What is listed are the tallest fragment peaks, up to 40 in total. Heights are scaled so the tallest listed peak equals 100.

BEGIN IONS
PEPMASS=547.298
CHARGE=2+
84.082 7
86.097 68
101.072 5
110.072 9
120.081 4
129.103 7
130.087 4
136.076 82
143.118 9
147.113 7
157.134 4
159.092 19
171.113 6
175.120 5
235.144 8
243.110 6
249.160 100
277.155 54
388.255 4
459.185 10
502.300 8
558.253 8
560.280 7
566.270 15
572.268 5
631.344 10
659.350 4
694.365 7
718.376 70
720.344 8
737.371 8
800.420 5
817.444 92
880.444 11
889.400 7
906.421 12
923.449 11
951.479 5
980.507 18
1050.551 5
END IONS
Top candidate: LYVSENQIK, probability 0.99
Calculated mass: 1092.5815 Da | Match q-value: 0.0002 | Observed mass: 1092.581 Da
Labelled peaks:
* 147.113 = y1+
* 388.255 = y3+
* 502.300 = y4+
* 631.344 = y5+
* 718.376 = y6+
* 817.444 = y7+
* 980.507 = y8+
* 277.155 = b2+
* 129.103 = y1-H2O+
* 130.087 = y1-NH3+
* 800.420 = y7-NH3+
* 249.160 = a2+
* 243.110 = internal NQ
* 459.185 = internal SENQ
* 84.082 = immonium K-NH3
* 86.097 = immonium L/I
* 101.072 = immonium Q
* 136.076 = immonium Y

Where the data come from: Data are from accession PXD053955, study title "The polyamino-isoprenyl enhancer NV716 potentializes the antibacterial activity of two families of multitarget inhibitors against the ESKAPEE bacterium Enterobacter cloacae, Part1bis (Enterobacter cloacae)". The sample material stems from Enterobacter cloacae. Digestion was done with trypsin. Data acquired on Q Exactive Plus. Where isotope peaks gave a fragment's charge, it was converted to its singly charged m/z.